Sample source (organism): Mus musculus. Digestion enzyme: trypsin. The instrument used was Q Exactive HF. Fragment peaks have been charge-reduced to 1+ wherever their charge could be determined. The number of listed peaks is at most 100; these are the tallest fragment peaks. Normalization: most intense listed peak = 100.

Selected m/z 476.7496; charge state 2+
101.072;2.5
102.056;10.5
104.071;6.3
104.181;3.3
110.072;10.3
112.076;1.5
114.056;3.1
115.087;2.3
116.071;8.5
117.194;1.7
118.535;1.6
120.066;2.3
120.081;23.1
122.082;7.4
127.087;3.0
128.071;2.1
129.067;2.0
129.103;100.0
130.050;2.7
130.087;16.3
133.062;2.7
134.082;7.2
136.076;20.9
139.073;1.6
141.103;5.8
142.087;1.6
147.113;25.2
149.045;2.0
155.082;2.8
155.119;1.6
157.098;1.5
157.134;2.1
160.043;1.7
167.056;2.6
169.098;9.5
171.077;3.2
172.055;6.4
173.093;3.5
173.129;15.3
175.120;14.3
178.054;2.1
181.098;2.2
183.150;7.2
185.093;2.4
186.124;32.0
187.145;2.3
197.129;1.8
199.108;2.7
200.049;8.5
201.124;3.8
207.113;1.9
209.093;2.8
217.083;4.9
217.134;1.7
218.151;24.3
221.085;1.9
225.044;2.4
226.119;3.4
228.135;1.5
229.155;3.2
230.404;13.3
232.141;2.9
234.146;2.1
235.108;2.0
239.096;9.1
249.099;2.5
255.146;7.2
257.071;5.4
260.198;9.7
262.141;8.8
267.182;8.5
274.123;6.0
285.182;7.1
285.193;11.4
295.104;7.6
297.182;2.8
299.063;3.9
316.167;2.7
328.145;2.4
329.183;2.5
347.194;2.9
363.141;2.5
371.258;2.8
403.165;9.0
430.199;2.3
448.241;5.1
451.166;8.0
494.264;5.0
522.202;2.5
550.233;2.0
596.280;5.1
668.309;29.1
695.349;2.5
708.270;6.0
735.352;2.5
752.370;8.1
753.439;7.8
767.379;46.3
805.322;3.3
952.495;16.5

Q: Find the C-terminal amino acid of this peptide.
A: The residue is lysine (K).

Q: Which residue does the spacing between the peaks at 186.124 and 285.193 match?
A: Taking the difference yields 99.069, in agreement with valine (V), residue mass 99.068.

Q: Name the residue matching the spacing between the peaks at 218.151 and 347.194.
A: The observed gap, 129.043, agrees with the residue mass of glutamate (E), 129.043.

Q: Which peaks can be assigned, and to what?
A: 147.113 = y1 | 218.151 = y2 | 347.194 = y3 | 494.264 = y4 | 668.309 = y5 | 767.379 = y6 | 448.241 = y7++ | 186.124 = b2 | 285.193 = b3 | 735.352 = b6 | 129.103 = y1-H2O | 130.087 = y1-NH3 | 201.124 = y2-NH3 | 329.183 = y3-H2O | 169.098 = b2-NH3 | 267.182 = b3-H2O | 952.495 = precursor | 451.166 = int. C(+71.04)FE | 522.202 = int. C(+71.04)FEA | 550.233 = int. VC(+71.04)FE | 102.056 = imm. E | 120.081 = imm. F

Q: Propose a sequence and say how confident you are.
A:
  GKVC(+71.04)FEAK, probability 0.90

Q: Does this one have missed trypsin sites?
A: Missed cleavages: 1; C-terminal to K2.